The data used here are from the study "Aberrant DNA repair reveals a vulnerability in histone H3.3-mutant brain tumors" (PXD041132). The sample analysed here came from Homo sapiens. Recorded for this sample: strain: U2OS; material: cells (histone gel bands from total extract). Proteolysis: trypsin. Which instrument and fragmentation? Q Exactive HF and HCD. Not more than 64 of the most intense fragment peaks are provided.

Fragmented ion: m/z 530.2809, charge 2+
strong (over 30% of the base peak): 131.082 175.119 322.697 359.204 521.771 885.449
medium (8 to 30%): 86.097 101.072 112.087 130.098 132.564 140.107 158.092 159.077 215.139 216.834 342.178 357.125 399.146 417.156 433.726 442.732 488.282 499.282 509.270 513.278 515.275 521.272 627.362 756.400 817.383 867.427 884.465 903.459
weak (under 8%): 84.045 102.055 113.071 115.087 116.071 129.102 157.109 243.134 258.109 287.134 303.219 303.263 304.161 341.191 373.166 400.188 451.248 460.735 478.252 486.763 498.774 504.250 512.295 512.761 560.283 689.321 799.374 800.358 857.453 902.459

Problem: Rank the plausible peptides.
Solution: SAQERK(prop)ER
Confidence in the match: good

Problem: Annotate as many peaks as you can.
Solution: 84.045 [E-H2O immonium], 101.072 [Q immonium], 102.055 [E immonium], 112.087 [R-NH3 immonium], 131.082 [a2], 157.109 [y1-H2O], 158.092 [y1-NH3], 159.077 [b2], 175.119 [y1], 258.109 [int(QE)], 287.134 [b3], 304.161 [y2], 322.697 [y4++], 399.146 [b4-NH3], 442.732 [y6-NH3++], 451.248 [y6++], 478.252 [y7-NH3++], 486.763 [y7++], 488.282 [y3], 521.272 [parent-H2O++], 521.771 [parent-NH3++], 627.362 [y4-NH3], 756.400 [b6], 857.453 [a7], 867.427 [b7-H2O], 884.465 [y6-NH3], 885.449 [b7]